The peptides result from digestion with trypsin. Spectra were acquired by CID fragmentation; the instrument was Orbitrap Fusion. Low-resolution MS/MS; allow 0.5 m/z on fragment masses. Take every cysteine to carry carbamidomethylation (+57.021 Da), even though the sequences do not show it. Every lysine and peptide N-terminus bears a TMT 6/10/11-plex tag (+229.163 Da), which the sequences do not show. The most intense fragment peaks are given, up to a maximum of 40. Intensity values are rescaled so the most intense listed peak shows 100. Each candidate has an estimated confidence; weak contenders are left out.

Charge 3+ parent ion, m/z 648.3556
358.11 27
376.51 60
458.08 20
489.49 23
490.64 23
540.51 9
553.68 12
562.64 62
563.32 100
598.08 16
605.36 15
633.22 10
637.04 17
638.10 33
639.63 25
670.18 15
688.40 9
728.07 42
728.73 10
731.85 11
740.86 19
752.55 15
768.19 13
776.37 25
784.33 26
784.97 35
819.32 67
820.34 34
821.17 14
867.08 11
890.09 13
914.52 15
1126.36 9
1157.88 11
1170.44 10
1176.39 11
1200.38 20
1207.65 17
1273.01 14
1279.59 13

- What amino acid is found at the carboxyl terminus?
  Lysine, K.

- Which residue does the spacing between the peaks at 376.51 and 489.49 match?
  The distance between the peaks is 112.98, which fits the residue mass of leucine or isoleucine (L/I), 113.08.

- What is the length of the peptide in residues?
  12 residues in total.

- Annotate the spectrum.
  - 376.51: y1
- 458.08: y5 2+
- 489.49: y2
- 562.64: y7 2+
- 688.40: b4
- 728.07: b10 2+
- 784.33: b11 2+
- 819.32: b5
- 820.34: b5 isotope
- 914.52: y5

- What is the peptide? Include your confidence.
  VMEVMPLM[+15.9949]YDLK 95%